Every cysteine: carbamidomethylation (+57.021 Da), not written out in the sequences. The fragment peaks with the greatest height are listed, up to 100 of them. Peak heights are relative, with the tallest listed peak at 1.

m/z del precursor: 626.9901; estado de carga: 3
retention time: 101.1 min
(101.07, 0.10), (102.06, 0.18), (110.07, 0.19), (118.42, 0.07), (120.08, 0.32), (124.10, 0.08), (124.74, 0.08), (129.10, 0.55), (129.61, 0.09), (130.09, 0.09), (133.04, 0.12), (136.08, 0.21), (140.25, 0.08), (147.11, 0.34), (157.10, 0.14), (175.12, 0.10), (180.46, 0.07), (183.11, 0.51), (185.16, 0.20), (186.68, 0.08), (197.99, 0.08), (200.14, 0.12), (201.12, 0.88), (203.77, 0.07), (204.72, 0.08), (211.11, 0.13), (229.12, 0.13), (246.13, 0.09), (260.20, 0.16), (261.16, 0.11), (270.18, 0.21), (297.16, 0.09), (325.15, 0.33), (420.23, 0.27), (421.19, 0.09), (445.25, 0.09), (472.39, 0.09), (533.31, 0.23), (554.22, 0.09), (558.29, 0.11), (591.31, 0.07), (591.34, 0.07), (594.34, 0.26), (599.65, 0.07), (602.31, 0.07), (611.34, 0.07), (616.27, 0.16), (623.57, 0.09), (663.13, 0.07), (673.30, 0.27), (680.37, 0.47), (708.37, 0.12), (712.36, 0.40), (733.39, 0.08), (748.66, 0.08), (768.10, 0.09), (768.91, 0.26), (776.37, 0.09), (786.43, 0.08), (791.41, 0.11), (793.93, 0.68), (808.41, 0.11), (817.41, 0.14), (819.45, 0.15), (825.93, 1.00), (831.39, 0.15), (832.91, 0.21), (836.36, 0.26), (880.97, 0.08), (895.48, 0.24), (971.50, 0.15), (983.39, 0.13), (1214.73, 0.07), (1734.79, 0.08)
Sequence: EVNLRPQM[+15.9949]SQFLCLK
P(correct): 0.99
Modified residues: oxidation on M8; Elemental formula: C81H135N23O24S2; Calculated monoisotopic mass: 1877.9492 Da; Precursor error: -0.4 ppm; Matched intensity: 52%; Bonds covered: 7 of 14; Order taken from the database: E1-V2, R5-F11
Ion assignments:
101.07	Imm-Q
102.06	a(1)
120.08	Imm-F
129.10	y(1)-H2O
130.09	y(1)-NH3
133.04	Imm-C(cam)
147.11	y(1)
201.12	a(2)
211.11	b(2)-H2O
229.12	b(2)
260.20	y(2)
261.16	FL internal
325.15	b(3)-H2O
420.23	y(3)
421.19	FLC internal
533.31	y(4)
594.34	b(5)-H2O
712.36	y(11)^2
768.91	y(12)^2
791.41	y(6)-NH3
793.93	y(13)-CH4SO^2
817.41	y(13)-NH3^2
819.45	b(7)-H2O
825.93	y(13)^2

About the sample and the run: Species sampled: Homo sapiens. Enzymatic digestion was performed using trypsin. Fragmentation type: HCD.